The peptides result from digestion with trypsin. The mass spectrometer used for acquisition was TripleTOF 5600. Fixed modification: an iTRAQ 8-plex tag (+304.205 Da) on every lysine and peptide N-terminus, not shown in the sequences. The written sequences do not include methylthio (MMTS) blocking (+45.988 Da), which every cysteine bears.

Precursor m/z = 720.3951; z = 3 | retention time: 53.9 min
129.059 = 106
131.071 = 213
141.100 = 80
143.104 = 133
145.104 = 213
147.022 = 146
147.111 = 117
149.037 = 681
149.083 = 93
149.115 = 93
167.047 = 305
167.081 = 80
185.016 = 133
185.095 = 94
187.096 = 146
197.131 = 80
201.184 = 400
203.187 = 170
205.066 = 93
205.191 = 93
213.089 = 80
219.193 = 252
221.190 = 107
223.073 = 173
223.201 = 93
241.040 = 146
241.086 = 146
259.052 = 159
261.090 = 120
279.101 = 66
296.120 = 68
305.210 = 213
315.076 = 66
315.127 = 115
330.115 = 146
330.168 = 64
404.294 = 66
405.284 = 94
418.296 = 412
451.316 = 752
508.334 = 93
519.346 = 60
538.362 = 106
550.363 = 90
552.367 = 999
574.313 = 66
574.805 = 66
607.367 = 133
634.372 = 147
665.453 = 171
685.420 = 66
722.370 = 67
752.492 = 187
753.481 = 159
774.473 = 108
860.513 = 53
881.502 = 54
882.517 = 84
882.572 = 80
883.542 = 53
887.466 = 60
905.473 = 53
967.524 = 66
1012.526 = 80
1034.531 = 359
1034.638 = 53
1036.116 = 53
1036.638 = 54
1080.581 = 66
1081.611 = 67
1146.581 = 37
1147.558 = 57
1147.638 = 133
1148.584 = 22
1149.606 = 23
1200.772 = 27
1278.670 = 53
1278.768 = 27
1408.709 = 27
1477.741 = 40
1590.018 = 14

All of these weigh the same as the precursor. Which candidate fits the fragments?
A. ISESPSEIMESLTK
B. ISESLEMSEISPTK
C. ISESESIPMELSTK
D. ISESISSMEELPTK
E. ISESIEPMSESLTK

(A)

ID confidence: 0.99
Fragment annotation: 451.316 is y_1+ | 552.367 is y_2+ | 665.453 is y_3+ | 752.492 is y_4+ | 418.296 is b_1+ | 634.372 is b_3+ | 905.473 is b_6+ | 1034.531 is b_7+ | 1278.670 is b_9+ | 887.466 is b_6-H2O+ | 330.168 is int. SEI | 305.210 is intact tag